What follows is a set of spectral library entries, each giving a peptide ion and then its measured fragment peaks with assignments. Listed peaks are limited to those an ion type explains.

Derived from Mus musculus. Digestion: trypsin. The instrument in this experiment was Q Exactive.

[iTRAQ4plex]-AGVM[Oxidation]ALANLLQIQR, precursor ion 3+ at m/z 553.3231
101.071:175 imm(Q)
145.109:167 whole tag
158.092:73 y1-NH3
175.119:416 y1
273.167:159 b2
286.151:120 y2-NH3
299.171:69 int LAN
303.178:192 y2
344.241:84 a3
372.236:341 b3
416.260:200 y3
455.275:95 b4-CH4SO
519.272:495 b4
526.311:132 y4-H2O
527.294:78 y4-NH3
544.320:544 y4
562.316:90 a5
590.310:1000 b5
639.398:71 b6-CH4SO
657.405:699 y5
675.400:58 a6
703.393:261 b6
710.432:46 b7-CH4SO
770.490:182 y6
774.431:141 b7
824.476:106 b8-CH4SO
867.508:78 y7-NH3
884.531:327 y7
888.475:322 b8
938.540:111 y8-NH3
955.567:303 y8
Match probability: 0.99

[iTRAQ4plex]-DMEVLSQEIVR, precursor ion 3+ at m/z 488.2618
101.071:120 imm(Q)
102.055:117 imm(E)
104.053:76 imm(M)
145.108:564 whole tag
158.092:125 y1-NH3
175.119:692 y1
232.140:98 a1
257.160:88 y2-NH3
260.137:313 b1
274.187:123 y2
387.272:161 y3
391.178:148 b2
492.225:122 a3
516.315:263 y4
520.220:1000 b3
591.297:100 a4
619.289:474 b4
627.346:134 y5-NH3
644.368:206 y5
731.405:363 y6
Match probability: 0.99

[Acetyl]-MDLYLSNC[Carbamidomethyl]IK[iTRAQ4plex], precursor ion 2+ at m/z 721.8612
104.053:52 imm(M)
133.043:128 imm(C(cam))
136.076:476 imm(Y)
145.109:442 whole tag
146.064:119 a1
174.058:287 b1
289.085:506 b2
291.215:1000 y1
362.112:53 int SNC[Carbamidomethyl]
374.175:235 a3
402.169:436 b3
404.299:240 y2
564.330:167 y3
565.233:92 b4
661.347:48 y4-NH3
678.372:175 y4
748.383:65 y5-NH3
765.405:481 y5
878.488:338 y6
1041.555:141 y7
Match probability: 0.99